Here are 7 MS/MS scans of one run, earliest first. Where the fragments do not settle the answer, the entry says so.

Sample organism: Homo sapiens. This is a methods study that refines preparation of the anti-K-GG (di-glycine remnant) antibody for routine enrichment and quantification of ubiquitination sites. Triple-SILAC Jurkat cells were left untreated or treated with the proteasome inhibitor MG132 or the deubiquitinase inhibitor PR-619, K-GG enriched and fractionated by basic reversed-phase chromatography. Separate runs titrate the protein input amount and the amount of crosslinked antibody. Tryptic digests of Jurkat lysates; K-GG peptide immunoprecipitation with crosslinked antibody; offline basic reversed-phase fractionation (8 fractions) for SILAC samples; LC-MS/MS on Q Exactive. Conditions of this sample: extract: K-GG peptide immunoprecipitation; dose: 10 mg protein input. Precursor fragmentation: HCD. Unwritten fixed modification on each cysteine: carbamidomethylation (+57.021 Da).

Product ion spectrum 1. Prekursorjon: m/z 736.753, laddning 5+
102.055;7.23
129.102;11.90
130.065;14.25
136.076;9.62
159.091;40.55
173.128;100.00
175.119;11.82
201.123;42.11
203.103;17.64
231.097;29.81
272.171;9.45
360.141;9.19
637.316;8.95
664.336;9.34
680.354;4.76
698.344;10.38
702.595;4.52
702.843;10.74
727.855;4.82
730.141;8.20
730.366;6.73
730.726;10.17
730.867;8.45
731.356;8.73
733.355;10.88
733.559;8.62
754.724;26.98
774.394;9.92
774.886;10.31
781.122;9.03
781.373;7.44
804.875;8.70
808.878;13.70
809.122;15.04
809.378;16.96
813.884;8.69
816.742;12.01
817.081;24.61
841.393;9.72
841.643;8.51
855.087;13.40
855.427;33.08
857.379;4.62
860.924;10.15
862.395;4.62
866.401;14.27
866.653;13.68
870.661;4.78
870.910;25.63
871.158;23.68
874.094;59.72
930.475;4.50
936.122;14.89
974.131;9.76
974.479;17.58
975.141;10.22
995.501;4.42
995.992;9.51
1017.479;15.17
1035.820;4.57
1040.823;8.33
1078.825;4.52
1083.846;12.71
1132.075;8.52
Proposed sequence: SLTEEAENWGDGEPNNKKNKEDCVEIYIKRN
Estimated probability: 90%
Peak identities: 102.055: imm. E, 136.076: imm. Y, 159.091: imm. W, 173.128: a2+, 201.123: b2+, 360.141: internal-TEE, 733.355: p-NH3^5, 733.559: p-NH3^5 isotope, 754.724: y18+++, 774.886: y12-H2O++, 816.742: y20+++, 817.081: y20+++ isotope, 855.087: y21+++, 855.427: y21+++ isotope, 874.094: y22+++, 936.122: y23+++, 974.131: y24+++, 1040.823: y26+++, 1083.846: y27+++

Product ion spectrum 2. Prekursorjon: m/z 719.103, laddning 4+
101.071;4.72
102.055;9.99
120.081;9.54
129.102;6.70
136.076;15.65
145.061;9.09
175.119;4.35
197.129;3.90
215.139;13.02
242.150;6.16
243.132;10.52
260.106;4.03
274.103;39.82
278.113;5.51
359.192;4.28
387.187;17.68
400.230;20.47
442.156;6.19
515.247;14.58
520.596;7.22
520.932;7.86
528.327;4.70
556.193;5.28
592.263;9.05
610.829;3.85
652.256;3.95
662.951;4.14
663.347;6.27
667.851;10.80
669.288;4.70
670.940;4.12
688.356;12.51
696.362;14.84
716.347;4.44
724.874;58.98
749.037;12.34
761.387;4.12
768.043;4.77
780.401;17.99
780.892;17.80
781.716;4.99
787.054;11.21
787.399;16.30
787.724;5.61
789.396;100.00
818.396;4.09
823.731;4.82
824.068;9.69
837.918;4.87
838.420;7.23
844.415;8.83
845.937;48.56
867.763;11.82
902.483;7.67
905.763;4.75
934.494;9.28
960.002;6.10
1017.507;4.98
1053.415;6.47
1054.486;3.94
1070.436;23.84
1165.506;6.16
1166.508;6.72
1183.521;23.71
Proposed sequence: SGELQGGPDDNLIEGGGTKFVCKPGARN
Estimated probability: 90%
Peak identities: 101.071: imm. Q, 102.055: imm. E, 120.081: imm. F, 145.061: b2+, 215.139: internal-EL-CO, 242.150: internal-LQ, 243.132: internal-EL, 260.106: internal-VC, 274.103: b3+, 359.192: a4+, 387.187: b4+, 442.156: internal-PDDN, 515.247: b5+, 667.851: y12++, 696.362: y13++, 724.874: y14++, 749.037: y21+++, 768.043: y22+++, 787.054: y23+++, 789.396: y15++, 845.937: y16++, 902.483: y17++, 1053.415: b11-NH3+, 1070.436: b11+, 1165.506: b12-H2O+, 1166.508: b12-H2O+ isotope, 1183.521: b12+

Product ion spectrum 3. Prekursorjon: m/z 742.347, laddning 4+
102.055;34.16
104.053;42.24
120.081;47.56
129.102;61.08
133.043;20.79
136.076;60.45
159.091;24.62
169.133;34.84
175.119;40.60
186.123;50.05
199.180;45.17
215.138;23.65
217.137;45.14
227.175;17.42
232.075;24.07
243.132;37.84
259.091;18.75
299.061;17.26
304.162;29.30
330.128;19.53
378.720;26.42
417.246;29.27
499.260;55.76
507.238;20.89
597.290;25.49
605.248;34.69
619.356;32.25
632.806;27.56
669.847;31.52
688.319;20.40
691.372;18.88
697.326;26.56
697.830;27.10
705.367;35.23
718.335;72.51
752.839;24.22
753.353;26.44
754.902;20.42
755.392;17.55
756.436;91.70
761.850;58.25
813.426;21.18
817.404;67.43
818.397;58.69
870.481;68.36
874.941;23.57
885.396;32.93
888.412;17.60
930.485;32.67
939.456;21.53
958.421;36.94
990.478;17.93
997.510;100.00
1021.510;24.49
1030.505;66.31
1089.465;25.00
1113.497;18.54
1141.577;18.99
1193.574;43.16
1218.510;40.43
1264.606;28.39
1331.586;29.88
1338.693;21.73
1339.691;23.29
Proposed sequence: GKWEDLDNMELIEEAYCN(+0.98)PKIERI
Estimated probability: 90%
Peak identities: 102.055: imm. E, 104.053: imm. M, 133.043: imm. C(cam), 136.076: imm. Y, 159.091: imm. W, 186.123: b2+, 330.128: internal-EEA, 417.246: y3+, 597.290: y9++, 632.806: y10++, 697.326: y11++, 697.830: y11++ isotope, 753.353: y12-NH3++, 761.850: y12++, 818.397: y13++, 874.941: y14++, 939.456: y15++, 958.421: b8+, 1089.465: b9+, 1193.574: y9+, 1218.510: b10+, 1264.606: y10+, 1331.586: b11+

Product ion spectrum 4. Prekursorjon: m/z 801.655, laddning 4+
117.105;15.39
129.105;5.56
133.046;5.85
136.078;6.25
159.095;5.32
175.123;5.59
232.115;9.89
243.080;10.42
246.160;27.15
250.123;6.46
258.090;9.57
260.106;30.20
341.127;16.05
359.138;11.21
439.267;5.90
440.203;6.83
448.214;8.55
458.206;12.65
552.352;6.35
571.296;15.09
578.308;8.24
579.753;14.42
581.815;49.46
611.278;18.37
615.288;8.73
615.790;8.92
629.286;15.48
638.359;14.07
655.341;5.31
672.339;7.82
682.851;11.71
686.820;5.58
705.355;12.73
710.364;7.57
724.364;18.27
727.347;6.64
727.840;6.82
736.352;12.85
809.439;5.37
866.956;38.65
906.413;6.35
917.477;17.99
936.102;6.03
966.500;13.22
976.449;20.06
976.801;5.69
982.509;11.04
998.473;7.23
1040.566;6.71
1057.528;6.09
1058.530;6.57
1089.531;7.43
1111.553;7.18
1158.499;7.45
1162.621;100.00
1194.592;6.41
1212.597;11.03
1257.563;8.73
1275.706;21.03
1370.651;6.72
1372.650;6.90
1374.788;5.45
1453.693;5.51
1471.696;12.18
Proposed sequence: VCSLNEHFGNVLTPCTVLPVKLYSDARN
Estimated probability: 90%
Peak identities: 258.090: internal-PC, 260.106: b2+, 341.127: internal-TPC-H2O, 359.138: internal-TPC, 458.206: internal-PCTV, 578.308: y15+++, 579.753: b10++, 581.815: y10++, 629.286: b11++, 638.359: y11++, 727.347: b13-H2O++, 727.840: b13-NH3++, 736.352: b13++, 866.956: y15++, 906.413: b16-H2O++, 917.477: y16++, 966.500: y8+, 1158.499: b10+, 1162.621: y10+, 1257.563: b11+, 1275.706: y11+, 1370.651: b12+, 1453.693: b13-H2O+, 1471.696: b13+

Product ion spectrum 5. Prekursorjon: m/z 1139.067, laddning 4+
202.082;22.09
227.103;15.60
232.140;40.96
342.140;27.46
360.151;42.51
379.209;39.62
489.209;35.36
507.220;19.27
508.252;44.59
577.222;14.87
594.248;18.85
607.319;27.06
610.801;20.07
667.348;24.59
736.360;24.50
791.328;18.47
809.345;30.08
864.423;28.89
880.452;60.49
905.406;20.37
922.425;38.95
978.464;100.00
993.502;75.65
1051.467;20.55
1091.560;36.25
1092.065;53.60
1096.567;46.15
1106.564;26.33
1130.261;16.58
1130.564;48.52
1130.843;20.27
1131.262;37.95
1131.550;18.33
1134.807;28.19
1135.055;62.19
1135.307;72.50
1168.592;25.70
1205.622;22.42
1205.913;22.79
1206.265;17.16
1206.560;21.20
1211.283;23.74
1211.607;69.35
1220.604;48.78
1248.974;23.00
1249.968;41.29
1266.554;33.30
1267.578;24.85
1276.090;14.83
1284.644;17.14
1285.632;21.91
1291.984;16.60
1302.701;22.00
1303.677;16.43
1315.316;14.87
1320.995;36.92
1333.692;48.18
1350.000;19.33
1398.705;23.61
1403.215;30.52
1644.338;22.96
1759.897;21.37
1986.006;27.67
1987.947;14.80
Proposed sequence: NSGTFSSQIENTPILCPFHLQPVPEPETVLKNQEVEFGRN
Estimated probability: 85%
Peak identities: 202.082: b2+, 227.103: internal-PE, 342.140: b4-H2O+, 360.151: b4+, 379.209: internal-HLQ, 489.209: b5-H2O+, 507.220: b5+, 577.222: b6-NH3+, 594.248: b6+, 610.801: y10++, 667.348: y11++, 791.328: b8-H2O+, 809.345: b8+, 880.452: y15++, 905.406: b9-NH3+, 922.425: b9+, 978.464: y8+, 993.502: y17++, 1051.467: b10+, 1091.560: y19++, 1092.065: y19++ isotope, 1096.567: y28+++, 1130.261: y29+++, 1134.807: p-NH3++++, 1135.055: p-NH3++++ isotope, 1135.307: p-NH3++++ 2nd isotope, 1211.283: y31+++, 1211.607: y31+++ isotope, 1220.604: y10+, 1248.974: y32+++, 1266.554: b12+, 1284.644: b23++, 1333.692: y11+, 1398.705: y36+++, 1644.338: y28++, 1759.897: y15+, 1986.006: y17+

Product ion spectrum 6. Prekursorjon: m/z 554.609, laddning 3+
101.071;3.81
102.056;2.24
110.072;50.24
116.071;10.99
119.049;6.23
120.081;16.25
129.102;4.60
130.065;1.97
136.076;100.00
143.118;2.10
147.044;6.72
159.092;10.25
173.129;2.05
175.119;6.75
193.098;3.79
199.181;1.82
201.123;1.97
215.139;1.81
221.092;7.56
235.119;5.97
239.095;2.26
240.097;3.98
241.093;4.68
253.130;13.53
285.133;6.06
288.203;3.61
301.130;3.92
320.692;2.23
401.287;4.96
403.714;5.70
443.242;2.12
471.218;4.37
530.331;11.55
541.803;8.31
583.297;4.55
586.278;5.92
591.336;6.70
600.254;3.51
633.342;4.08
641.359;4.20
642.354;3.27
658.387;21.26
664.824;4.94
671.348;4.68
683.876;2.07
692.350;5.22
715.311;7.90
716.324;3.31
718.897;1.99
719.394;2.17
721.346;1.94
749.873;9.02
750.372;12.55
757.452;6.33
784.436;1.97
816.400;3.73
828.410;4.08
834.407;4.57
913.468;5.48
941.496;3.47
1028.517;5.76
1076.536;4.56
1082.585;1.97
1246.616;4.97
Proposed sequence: YGLYHSLLEWFHP
Estimated probability: 99%
Peak identities: 102.056: imm. E, 110.072: imm. H, 116.071: y1+, 120.081: imm. F, 136.076: imm. Y, 159.092: imm. W, 173.129: internal-SL-CO, 193.098: a2+, 201.123: internal-SL, 221.092: b2+, 235.119: y2-H2O+, 253.130: y2+, 285.133: internal-FH, 301.130: internal-YH, 583.297: y9++, 586.278: y4+, 600.254: internal-EWFH, 664.824: y10++, 715.311: y5+, 749.873: y12++, 750.372: y12++ isotope, 816.400: b7-H2O+, 828.410: y6+, 834.407: b7+, 941.496: y7+, 1028.517: y8+, 1076.536: b9+

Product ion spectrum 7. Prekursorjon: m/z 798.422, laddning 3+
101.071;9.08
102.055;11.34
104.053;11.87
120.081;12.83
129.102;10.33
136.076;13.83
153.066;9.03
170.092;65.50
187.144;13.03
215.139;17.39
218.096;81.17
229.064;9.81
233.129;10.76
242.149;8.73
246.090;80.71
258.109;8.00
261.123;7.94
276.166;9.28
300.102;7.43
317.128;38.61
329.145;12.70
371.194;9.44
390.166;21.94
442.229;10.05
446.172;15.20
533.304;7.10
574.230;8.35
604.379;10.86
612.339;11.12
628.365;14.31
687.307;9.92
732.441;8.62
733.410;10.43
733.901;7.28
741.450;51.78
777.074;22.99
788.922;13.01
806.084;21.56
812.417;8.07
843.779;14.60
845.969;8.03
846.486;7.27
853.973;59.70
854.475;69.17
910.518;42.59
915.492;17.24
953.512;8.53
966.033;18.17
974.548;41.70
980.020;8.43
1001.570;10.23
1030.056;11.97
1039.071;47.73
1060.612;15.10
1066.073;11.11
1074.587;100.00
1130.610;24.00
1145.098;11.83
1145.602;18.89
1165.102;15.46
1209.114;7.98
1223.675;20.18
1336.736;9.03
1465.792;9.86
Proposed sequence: NMAEQIIQEIYSQ(+0.98)IQSKKKI
Estimated probability: 55%
Close rivals: NMAEQIIQEIYSQIQ(+0.98)SKKKI 35%
Peak identities for the leading candidate: 101.071: imm. Q, 102.055: imm. E, 104.053: imm. M, 136.076: imm. Y, 218.096: a2+, 229.064: b2-NH3+, 242.149: internal-QI, 246.090: b2+, 300.102: b3-NH3+, 317.128: b3+, 329.145: internal-AEQ, 442.229: internal-AEQI, 446.172: b4+, 574.230: b5+, 612.339: y10++, 687.307: b6+, 733.410: y12++, 788.922: y13-NH3++, 853.973: y14++, 854.475: y14++ isotope, 910.518: y15++, 966.033: y16-NH3++, 974.548: y16++, 1030.056: y17-H2O++, 1039.071: y17++, 1060.612: y9+, 1066.073: y18-NH3++, 1074.587: y18++, 1223.675: y10+, 1465.792: y12+